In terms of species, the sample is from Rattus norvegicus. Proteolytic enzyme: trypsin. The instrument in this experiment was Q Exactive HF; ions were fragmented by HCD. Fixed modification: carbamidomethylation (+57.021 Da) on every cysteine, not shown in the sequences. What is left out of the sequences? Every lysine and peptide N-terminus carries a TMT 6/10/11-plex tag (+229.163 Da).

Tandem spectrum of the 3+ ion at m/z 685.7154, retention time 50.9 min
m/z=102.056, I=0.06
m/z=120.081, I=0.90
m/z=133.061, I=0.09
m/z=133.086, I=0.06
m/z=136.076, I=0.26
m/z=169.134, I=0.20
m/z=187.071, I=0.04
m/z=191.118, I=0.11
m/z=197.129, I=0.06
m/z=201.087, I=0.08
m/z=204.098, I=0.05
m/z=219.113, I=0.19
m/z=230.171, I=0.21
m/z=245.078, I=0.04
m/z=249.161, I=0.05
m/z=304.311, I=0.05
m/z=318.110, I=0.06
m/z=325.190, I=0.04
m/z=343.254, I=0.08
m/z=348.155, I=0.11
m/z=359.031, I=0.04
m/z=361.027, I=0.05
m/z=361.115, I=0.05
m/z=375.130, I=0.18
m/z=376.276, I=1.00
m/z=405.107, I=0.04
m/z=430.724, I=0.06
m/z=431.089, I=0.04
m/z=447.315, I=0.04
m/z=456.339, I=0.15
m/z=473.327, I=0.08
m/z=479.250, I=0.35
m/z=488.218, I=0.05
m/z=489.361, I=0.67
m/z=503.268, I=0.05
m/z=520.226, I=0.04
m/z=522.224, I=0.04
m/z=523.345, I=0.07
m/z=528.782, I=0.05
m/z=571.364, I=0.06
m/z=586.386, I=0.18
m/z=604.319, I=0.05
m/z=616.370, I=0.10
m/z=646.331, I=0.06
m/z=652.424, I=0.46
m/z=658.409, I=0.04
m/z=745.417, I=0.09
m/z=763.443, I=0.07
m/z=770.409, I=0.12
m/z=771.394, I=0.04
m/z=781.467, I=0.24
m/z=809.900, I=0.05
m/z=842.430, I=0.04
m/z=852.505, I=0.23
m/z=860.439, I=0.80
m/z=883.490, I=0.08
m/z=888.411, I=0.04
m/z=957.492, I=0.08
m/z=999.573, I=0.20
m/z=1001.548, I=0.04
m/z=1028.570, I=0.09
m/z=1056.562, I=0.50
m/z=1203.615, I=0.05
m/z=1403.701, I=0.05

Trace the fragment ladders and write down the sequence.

With m/z 685.7154 and charge 3+, the precursor has a neutral mass of 2054.124 Da.

The y series is read from the C-terminus and starts from water plus a proton (19.018):
y1 376.276: +357.258 = K(+229.16)
y2 489.361: +113.085 = L/I
y3 652.424: +163.063 = Y
y4 781.467: +129.043 = E
y5 852.505: +71.038 = A
y6 999.573: +147.068 = F
Spacing between the final y ion and MH+: 1055.56 = a gap that this step does not resolve

b ions in order from the N-terminus, measured from a proton (1.007):
b1 343.254: +342.247 = L/I with the terminal +229.16
b2 456.339: +113.085 = L/I
b3 616.370: +160.031 = C(+57.02)
b4 745.417: +129.047 = E
b5 860.439: +115.022 = D
b6 957.492: +97.053 = P
b7 1056.562: +99.070 = V
b 1403.701: +347.139 = a gap that this step does not resolve
Taking water and the last b ion from MH+ leaves 633.42 = a gap that this step does not resolve

So the match is LLCEDPVFAEYIK, and its mass works out to 2054.116 Da. Telling L from I takes more than these masses.

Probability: 0.99
Ion assignments: 102.056 = immonium E, 120.081 = immonium F, 136.076 = immonium Y, 169.134 = internal-PV-CO, 191.118 = internal-FA-CO, 197.129 = internal-PV, 201.087 = internal-AE, 219.113 = internal-FA, 230.171 = whole tag, 245.078 = internal-ED, 343.254 = b1, 348.155 = internal-FAE, 376.276 = y1, 405.107 = internal-CED, 456.339 = b2, 489.361 = y2, 616.370 = b3, 652.424 = y3, 745.417 = b4, 781.467 = y4, 842.430 = b5-H2O, 852.505 = y5, 860.439 = b5, 957.492 = b6, 999.573 = y6, 1028.570 = a7, 1056.562 = b7, 1403.701 = b10